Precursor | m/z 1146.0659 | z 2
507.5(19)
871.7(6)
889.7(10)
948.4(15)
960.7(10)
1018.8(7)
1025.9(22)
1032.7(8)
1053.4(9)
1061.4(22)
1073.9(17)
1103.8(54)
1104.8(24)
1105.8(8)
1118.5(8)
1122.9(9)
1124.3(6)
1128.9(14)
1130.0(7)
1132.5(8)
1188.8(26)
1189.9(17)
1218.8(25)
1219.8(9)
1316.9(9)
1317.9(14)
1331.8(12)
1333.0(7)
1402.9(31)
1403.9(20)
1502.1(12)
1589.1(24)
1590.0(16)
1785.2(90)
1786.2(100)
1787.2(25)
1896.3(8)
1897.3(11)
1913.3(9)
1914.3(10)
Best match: AVAHQPVSVAIDAGGSSMQFYR
Certainty: firm, 99%
PTMs: none
Monoisotopic mass: 2290.1165 Da
Error: +0.3 ppm
Bond coverage: 12 of 21
Measured neutral mass: 2290.117 Da
What each peak is:
507.5(19) "b5"
871.7(6) "b9-H2O"
889.7(10) "b9"
948.4(15) "y18-H2O++"
960.7(10) "b10"
1018.8(7) "n/a"
1025.9(22) "y19++"
1032.7(8) "y9"
1053.4(9) "n/a"
1061.4(22) "y20++"
1073.9(17) "b11"
1103.8(54) "y10"
1104.8(24) "y10 M+1"
1105.8(8) "n/a"
1118.5(8) "n/a"
1122.9(9) "n/a"
1124.3(6) "n/a"
1128.9(14) "n/a"
1130.0(7) "n/a"
1132.5(8) "n/a"
1188.8(26) "b12"
1189.9(17) "b12 M+1"
1218.8(25) "y11"
1219.8(9) "y11 M+1"
1316.9(9) "b14"
1317.9(14) "n/a"
1331.8(12) "y12"
1333.0(7) "n/a"
1402.9(31) "y13"
1403.9(20) "y13 M+1"
1502.1(12) "y14"
1589.1(24) "y15"
1590.0(16) "y15 M+1"
1785.2(90) "y17"
1786.2(100) "y17 M+1"
1787.2(25) "n/a"
1896.3(8) "y18-NH3"
1897.3(11) "y18-NH3 M+1"
1913.3(9) "y18"
1914.3(10) "y18 M+1"

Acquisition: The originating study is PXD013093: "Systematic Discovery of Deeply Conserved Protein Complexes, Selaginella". Sample: Selaginella moellendorffii. Sample conditions: run type: fraction series; material: green tissue; extract: native protein extract, size exclusion chromatography; fraction: SEC fraction 26. The peptides result from digestion with trypsin. Recorded on Orbitrap Fusion Lumos. The fragment scans are low resolution (about ±0.5 m/z).